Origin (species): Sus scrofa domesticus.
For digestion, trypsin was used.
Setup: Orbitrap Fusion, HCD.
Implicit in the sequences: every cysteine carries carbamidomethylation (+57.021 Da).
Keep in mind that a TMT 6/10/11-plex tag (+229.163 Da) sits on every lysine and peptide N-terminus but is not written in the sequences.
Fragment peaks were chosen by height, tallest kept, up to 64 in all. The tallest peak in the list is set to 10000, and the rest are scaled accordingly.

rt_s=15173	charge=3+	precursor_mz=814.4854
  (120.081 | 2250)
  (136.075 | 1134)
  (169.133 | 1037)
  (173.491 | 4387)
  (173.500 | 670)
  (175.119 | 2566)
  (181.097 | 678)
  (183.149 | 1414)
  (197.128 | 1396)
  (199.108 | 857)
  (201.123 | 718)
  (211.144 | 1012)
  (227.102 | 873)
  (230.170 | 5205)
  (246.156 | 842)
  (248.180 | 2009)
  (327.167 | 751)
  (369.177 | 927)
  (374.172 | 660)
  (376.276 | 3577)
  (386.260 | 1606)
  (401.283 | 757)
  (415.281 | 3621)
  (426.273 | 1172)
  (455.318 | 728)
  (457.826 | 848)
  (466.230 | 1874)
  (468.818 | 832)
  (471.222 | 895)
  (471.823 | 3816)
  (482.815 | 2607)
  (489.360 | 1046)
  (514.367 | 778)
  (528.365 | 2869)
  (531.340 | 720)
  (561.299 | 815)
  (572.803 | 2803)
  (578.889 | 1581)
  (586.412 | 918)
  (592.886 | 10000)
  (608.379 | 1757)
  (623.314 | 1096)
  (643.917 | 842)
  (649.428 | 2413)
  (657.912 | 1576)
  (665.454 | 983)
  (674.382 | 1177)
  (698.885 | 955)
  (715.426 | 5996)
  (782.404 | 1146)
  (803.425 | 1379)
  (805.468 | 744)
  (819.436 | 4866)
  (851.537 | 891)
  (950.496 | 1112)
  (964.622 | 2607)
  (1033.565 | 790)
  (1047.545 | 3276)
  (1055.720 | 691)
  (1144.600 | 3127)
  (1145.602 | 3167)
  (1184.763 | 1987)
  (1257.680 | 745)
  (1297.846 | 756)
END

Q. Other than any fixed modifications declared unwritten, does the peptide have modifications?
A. No reportable modification.

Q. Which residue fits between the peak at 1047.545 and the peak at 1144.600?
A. gap=97.055; residue=proline (P); residue mass=97.053

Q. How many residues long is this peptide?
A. The peptide has 17 residues.

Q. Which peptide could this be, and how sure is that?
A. LKELIELPPFEIVTGER
Confidence in the match: high, 99%

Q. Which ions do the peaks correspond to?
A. immonium F at 120.081 | y1 at 175.119 | y3 2+ at 181.097 | cleaved tag at 230.170 | int PFE at 374.172 | b3 2+ at 415.281 | int PPFE at 471.222 | b4 2+ at 471.823 | b5 2+ at 528.365 | y5 at 561.299 | y10 2+ at 572.803 | b6 2+ at 592.886 | b7 2+ at 649.428 | y6 at 674.382 | y7 at 803.425 | y8 at 950.496 | y9 at 1047.545 | b5 at 1055.720 | y10 at 1144.600 | y10 M+1 at 1145.602 | b6 at 1184.763 | y11 at 1257.680 | b7 at 1297.846

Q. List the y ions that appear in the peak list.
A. y1, y3, y5, y6, y7, y8, y9, y10 and y11.